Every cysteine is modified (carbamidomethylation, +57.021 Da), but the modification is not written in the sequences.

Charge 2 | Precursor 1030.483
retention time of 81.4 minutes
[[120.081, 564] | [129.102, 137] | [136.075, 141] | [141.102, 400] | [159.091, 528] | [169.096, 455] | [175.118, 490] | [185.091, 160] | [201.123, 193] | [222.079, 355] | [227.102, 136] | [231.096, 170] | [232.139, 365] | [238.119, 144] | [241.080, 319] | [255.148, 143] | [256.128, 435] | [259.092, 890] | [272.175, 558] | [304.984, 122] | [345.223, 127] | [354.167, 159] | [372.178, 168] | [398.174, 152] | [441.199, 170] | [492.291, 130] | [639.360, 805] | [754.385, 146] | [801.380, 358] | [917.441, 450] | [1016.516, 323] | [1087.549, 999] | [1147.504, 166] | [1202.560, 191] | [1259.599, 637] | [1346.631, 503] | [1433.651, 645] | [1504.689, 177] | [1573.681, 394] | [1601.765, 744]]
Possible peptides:
1. EELSPASSGN[+0.9840]AVYDFFIGR (0.99)
Modifications: deamidation on N10
Chemical formula: C92H134N22O32
Taxon: Mus musculus
Neutral mass: 2058.951 Da
Order taken from the database: G9-N10
Fragment matches:
* 120.081 = F immonium
* 136.075 = Y immonium
* 141.102 = int PA-CO
* 169.096 = int PA
* 175.118 = y1
* 185.091 = int SP
* 201.123 = int LS
* 231.096 = a2
* 232.139 = y2
* 238.119 = int SPA-H2O
* 241.080 = b2-H2O
* 256.128 = int SPA
* 259.092 = b2
* 345.223 = y3
* 354.167 = b3-H2O
* 372.178 = b3
* 441.199 = b4-H2O
* 492.291 = y4
* 639.360 = y5
* 754.385 = y6
* 801.380 = y15 2+
* 917.441 = y7
* 1016.516 = y8
* 1087.549 = y9
* 1259.599 = y11
* 1346.631 = y12
* 1433.651 = y13
* 1504.689 = y14
* 1601.765 = y15

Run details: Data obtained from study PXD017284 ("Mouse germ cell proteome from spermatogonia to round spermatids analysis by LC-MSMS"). Species: Mus musculus. Experimental condition: material: male germ cells; fraction: fraction 1. Digestion: trypsin. MS instrument: Q Exactive HF | fragmentation: HCD.